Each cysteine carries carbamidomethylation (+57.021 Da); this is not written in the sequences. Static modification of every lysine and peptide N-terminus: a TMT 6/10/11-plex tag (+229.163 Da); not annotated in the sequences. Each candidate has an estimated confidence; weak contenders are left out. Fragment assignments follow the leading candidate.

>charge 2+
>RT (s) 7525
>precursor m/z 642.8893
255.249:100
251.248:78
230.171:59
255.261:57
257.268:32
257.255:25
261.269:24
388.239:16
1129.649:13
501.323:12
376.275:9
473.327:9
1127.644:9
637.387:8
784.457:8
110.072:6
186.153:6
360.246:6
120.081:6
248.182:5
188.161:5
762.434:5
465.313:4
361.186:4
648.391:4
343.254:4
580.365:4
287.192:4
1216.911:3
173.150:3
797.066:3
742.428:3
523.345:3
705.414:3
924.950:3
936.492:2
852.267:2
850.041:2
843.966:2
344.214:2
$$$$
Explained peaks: 120.081 [imm(F)], 230.171 [whole tag], 287.192 [b1], 360.246 [a2], 376.275 [y1], 388.239 [b2], 473.327 [a3], 501.323 [b3], 523.345 [y2], 580.365 [y3], 637.387 [y4], 648.391 [b4], 705.414 [b5], 762.434 [b6], 784.457 [y5]
Possible sequences:
#1 GTLFGGFK: high, 99%
Modified residues: only the fixed ones; Molecular formula: C56[13C]8H99N11[15N]2O14; Mass error: -0.2 ppm; Bonds covered: 7 of 7; Observed mass: 1283.764 Da; Stretches of unproven order: none

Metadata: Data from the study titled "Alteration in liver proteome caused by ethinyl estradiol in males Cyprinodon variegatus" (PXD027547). This one is from Cyprinodon variegatus. Sample conditions: run type: fraction series; material: liver; sex: male; TMT mix: 5 ethinyl estradiol 100 ng/L pools and 5 solvent control (DMSO) pools; time: 7 days exposure. The peptides result from digestion with trypsin. Measured on LTQ Orbitrap Elite.